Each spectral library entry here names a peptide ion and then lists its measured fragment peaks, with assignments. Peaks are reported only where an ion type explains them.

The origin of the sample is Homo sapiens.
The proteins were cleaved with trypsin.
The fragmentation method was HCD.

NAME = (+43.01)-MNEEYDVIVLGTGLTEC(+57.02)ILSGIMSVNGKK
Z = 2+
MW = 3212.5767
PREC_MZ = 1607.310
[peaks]
[332.23 188] = y3
[373.13 434] = int NEE
[378.17 159] = int YDV
[391.13 131] = int TEC(+57.02)
[408.14 276] = int EYD
[446.27 328] = y4
[529.16 147] = b4-H2O
[537.18 198] = int EEYD
[545.34 133] = y5
[632.37 388] = y6
[692.23 207] = b5-H2O
[710.23 675] = b5
[763.41 562] = y7
[807.25 323] = b6-H2O
[825.26 983] = b6
[916.50 141] = y9-NH3
[924.33 999] = b7
[933.51 448] = y9
[1020.55 614] = y10
[1037.41 409] = b8
[1133.62 350] = y11
[1406.77 238] = y13
[1535.82 145] = y14
[1636.86 276] = y15
[1806.93 310] = y17
[1807.92 536] = y17 isotope
[1965.00 814] = y19
Est. probability: 99%

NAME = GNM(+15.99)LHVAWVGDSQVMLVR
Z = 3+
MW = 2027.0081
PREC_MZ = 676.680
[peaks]
[110.07 140] = imm(H)
[159.09 385] = imm(W)
[172.07 141] = b2
[175.12 544] = y1
[216.10 168] = int SQ
[272.13 131] = int VGD
[274.19 227] = y2
[387.28 440] = y3
[463.23 144] = b8++
[518.32 906] = y4
[617.39 800] = y5
[668.32 102] = b6
[739.36 285] = b7
[745.45 282] = y6
[832.48 415] = y7
[925.44 547] = b8
[947.52 208] = y8
[986.52 169] = y9-H2O
[987.51 141] = y9-NH3
[1004.53 999] = y9
[1024.51 178] = b9
[1103.60 113] = y10
Est. probability: 85%
Other contenders: GNMLHVAW(+15.99)VGDSQVMLVR [10%]

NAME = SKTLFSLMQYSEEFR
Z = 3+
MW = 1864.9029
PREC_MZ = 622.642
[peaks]
[136.08 411] = imm(Y)
[158.09 62] = y1-NH3
[173.13 87] = int SL-CO
[175.12 205] = y1
[187.14 107] = int TL-CO
[201.12 150] = int SL
[215.14 90] = int TL
[216.13 114] = b2
[217.08 57] = int SE
[260.11 141] = int MQ
[305.16 219] = y2-NH3
[322.19 282] = y2
[430.27 77] = b4
[451.23 214] = y3
[470.71 82] = y7-H2O++
[577.33 77] = b5
[580.27 263] = y4
[646.35 109] = b6-H2O
[664.37 149] = b6
[667.30 874] = y5
[759.43 190] = b7-H2O
[777.45 306] = b7
[830.36 999] = y6
[890.48 56] = b8-H2O
[908.49 130] = b8
[940.42 76] = y7-H2O
[941.40 336] = y7-NH3
[958.42 461] = y7
[1036.55 56] = b9
[1089.46 139] = y8
Est. probability: 99%